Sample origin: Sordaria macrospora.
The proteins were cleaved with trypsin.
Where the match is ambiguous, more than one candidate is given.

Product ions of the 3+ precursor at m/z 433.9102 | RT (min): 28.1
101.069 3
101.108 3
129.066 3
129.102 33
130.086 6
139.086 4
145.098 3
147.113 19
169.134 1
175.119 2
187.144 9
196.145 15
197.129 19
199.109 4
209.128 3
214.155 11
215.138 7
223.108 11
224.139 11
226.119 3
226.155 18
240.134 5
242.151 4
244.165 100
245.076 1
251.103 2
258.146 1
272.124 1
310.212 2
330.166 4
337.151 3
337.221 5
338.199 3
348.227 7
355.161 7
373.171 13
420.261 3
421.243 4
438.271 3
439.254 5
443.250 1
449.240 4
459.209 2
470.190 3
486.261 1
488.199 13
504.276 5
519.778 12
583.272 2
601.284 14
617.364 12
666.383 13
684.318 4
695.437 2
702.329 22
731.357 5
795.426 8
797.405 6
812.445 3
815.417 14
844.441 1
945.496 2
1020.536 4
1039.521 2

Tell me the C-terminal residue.
K, that is, lysine.

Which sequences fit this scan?
QLLTLDEKDPK (prob. 0.99)

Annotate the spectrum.
101.069  a1
101.108  immonium K
129.102  y1-H2O
130.086  y1-NH3
147.113  y1
187.144  internal LT-CO
197.129  internal LT-H2O
214.155  a2
215.138  internal LT
224.139  b2-H2O
226.155  y2-H2O
240.134  internal EK-H2O
242.151  b2
244.165  y2
245.076  internal DE
258.146  internal EK
330.166  internal TLD
337.221  b3-H2O
355.161  internal DEK-H2O
373.171  internal DEK
438.271  b4-H2O
439.254  b4-NH3
443.250  internal LTLD
459.209  internal TLDE
488.199  internal DEKD
519.778  b9-H2O 2+
666.383  b6-H2O
731.357  y6
795.426  b7-H2O
844.441  y7
945.496  y8

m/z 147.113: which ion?
m/z 147.113 is assigned as y1, that is, the last residue (K), charge 1+.

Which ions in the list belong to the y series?
y1, y2, y6, y7 and y8.

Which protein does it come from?
40S ribosomal protein S9 (SMACR_05394, A0A8S8ZKU2), residues 56 to 66.

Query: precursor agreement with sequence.
By calculation the m/z is 433.9100, which means an error of +0.5 ppm.